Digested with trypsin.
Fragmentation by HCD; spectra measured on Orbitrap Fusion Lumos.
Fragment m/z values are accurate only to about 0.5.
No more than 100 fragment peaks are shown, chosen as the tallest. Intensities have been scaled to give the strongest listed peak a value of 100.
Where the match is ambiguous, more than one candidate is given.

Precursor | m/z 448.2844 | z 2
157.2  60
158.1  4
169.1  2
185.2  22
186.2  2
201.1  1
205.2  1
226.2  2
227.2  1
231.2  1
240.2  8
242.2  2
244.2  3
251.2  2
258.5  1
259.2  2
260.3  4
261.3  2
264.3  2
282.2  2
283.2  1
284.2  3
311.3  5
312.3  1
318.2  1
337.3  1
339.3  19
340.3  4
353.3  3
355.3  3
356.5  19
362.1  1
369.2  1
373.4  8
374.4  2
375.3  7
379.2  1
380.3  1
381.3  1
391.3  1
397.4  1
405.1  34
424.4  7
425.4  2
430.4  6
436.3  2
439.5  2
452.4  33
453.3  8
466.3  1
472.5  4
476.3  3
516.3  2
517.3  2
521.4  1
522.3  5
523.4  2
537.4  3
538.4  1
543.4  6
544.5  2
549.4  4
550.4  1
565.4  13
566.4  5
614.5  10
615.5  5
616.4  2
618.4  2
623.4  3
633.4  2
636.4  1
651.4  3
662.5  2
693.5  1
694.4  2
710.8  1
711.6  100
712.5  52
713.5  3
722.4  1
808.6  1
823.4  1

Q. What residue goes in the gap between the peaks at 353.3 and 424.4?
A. Subtraction gives 71.1, which matches the residue mass of alanine (A) (71.0).

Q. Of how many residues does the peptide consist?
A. Residues: 9.

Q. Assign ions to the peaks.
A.
- a2, 157.2
- b2, 185.2
- y2, 260.3
- b3, 282.2
- b4, 353.3
- y3-H2O, 355.3
- y7(2+), 356.5
- y3, 373.4
- y3 isotope, 374.4
- y8(2+), 405.1
- b5, 424.4
- b5 isotope, 425.4
- prec-H2O(2+), 439.5
- y4, 472.5
- y5, 543.4
- y5 isotope, 544.5
- y6, 614.5
- y6 isotope, 615.5
- y7, 711.6
- y7 isotope, 712.5

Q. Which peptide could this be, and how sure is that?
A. SPPAAVLIK (very strong)

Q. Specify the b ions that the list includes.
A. b2, b3, b4 and b5.

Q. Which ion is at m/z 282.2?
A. m/z 282.2 corresponds to b3, i.e. the first 3 residues (SPP), charge 1+.

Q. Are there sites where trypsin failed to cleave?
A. No missed sites.

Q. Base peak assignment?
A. The signal at m/z 711.6 is annotated y7: the last 7 residues (PAAVLIK), charge 1+.